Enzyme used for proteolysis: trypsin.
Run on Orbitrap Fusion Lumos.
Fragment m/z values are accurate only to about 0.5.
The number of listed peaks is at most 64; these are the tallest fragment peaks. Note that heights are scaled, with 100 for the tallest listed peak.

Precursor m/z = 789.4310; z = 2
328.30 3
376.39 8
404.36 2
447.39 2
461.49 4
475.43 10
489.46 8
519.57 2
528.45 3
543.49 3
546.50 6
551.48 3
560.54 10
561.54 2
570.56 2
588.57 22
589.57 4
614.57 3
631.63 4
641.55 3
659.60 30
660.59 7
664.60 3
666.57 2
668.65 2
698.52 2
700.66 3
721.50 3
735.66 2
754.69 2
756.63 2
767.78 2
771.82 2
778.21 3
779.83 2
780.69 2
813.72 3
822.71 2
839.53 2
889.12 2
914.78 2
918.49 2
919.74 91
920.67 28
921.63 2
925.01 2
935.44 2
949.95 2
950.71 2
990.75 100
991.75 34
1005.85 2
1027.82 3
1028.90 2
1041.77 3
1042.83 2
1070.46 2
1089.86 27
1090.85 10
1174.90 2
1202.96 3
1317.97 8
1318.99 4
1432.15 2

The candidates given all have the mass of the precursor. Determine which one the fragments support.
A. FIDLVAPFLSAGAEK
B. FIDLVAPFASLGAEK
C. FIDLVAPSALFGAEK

C fits best. In terms of matched b and y ions, the counts are 15 for A, 14 for B and 19 for C.

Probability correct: 0.99
Assignments:
990.75 → y10
919.74 → y9
991.75 → y10 isotope
659.60 → b6
920.67 → y9 isotope
1089.86 → y11
588.57 → b5
1090.85 → y11 isotope
560.54 → a5
489.46 → b4
376.39 → b3
1317.97 → y13
660.59 → b6 isotope
631.63 → a6
589.57 → b5 isotope
461.49 → a4
1318.99 → y13 isotope
1202.96 → y12
1027.82 → b10
641.55 → b6-H2O
664.60 → y6
551.48 → y5
1174.90 → b11
756.63 → b7
1028.90 → b10 isotope